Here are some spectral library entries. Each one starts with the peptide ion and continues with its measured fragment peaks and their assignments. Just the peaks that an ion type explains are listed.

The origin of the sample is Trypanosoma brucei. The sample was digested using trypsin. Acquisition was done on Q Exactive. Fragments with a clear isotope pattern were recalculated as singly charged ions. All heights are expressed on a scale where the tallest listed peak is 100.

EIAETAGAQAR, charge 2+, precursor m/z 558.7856
{874.440, 100%} "y9"
{215.139, 94%} "a2"
{674.359, 85%} "y7"
{573.312, 56%} "y6"
{502.275, 51%} "y5"
{803.401, 39%} "y8"
{201.087, 27%} "int AE"
{102.056, 25%} "a1"
{243.134, 20%} "b2"
{175.119, 19%} "y1"
{296.161, 17%} "b3-H2O"
{173.093, 11%} "int TA"
{225.123, 10%} "b2-H2O"
{129.066, 9%} "int AG"
{785.393, 8%} "y8-H2O"
{445.254, 8%} "y4"
Estimated confidence: 99%

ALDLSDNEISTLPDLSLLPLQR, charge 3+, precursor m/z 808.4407
{513.315, 100%} "y4"
{1151.676, 87%} "y10"
{213.087, 44%} "int PD"
{826.514, 43%} "y7"
{626.398, 26%} "y5"
{739.473, 17%} "y6"
{858.387, 10%} "b8"
{939.593, 10%} "y8"
{1054.638, 9%} "y9"
{300.155, 7%} "b3"
{185.129, 7%} "b2"
{185.093, 7%} "int PD-CO"
{175.119, 7%} "y1"
Estimated confidence: 99%

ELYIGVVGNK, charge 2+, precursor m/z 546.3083
{573.336, 100%} "y6"
{136.076, 92%} "imm Y"
{215.139, 55%} "a2"
{417.246, 33%} "y4"
{686.422, 30%} "y7"
{849.485, 30%} "y8"
{129.103, 29%} "y1-H2O"
{318.177, 28%} "y3"
{243.134, 26%} "b2"
{261.154, 12%} "y2"
{147.113, 10%} "y1"
{225.123, 9%} "b2-H2O"
{388.187, 9%} "b3-H2O"
{102.055, 8%} "a1"
{558.295, 7%} "b5-H2O"
{406.197, 6%} "b3"
{130.087, 6%} "y1-NH3"
{516.315, 6%} "y5"
Estimated confidence: 99%

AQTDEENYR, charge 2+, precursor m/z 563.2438
{926.386, 100%} "y7"
{825.340, 40%} "y6"
{200.103, 36%} "b2"
{710.313, 29%} "y5"
{183.076, 29%} "b2-NH3"
{101.071, 23%} "imm Q"
{175.119, 18%} "y1"
{581.270, 17%} "y4"
{102.056, 11%} "imm E"
{136.076, 8%} "imm Y"
{452.227, 8%} "y3"
{172.108, 7%} "a2"
{338.183, 3%} "y2"
{692.304, 3%} "y5-H2O"
Estimated confidence: 99%

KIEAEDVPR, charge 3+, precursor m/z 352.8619
{272.172, 100%} "y2"
{175.119, 98%} "y1"
{102.056, 30%} "imm E"
{686.336, 23%} "b6"
{371.239, 23%} "y3"
{486.268, 23%} "y4"
{158.093, 21%} "y1-NH3"
{442.271, 13%} "b4"
{255.146, 13%} "y2-NH3"
Estimated confidence: 99%